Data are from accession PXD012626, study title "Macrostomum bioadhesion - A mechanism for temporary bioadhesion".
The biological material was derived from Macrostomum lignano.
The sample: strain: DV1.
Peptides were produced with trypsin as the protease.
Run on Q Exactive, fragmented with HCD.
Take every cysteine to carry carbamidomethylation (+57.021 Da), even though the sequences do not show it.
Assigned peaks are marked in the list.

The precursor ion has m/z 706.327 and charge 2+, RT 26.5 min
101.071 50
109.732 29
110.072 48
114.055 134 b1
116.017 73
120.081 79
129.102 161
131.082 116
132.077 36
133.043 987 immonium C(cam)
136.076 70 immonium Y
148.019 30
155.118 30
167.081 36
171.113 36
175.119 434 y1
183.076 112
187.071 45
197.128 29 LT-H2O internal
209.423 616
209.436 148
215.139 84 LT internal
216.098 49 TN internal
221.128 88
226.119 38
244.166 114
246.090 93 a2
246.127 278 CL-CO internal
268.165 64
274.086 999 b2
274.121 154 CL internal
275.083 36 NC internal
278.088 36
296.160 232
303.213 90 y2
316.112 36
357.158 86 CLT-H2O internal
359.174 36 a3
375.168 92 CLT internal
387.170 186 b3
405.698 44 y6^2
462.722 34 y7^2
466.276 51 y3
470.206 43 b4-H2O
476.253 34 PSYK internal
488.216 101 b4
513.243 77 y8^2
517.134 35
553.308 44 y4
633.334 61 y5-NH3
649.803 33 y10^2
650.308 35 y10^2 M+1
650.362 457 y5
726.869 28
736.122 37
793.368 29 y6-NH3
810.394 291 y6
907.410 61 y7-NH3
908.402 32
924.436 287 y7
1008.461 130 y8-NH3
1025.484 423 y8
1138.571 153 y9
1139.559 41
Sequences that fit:
- [Acetyl]-ACLTNCPSYKR (0.99)
PTMs: acetylation on the N-terminus
Formula: C58H94N18O19S2
Matched intensity: 72%
Cleavages seen: 10 of 10
Neutral mass: 1410.639 Da
Order not shown by the fragments: none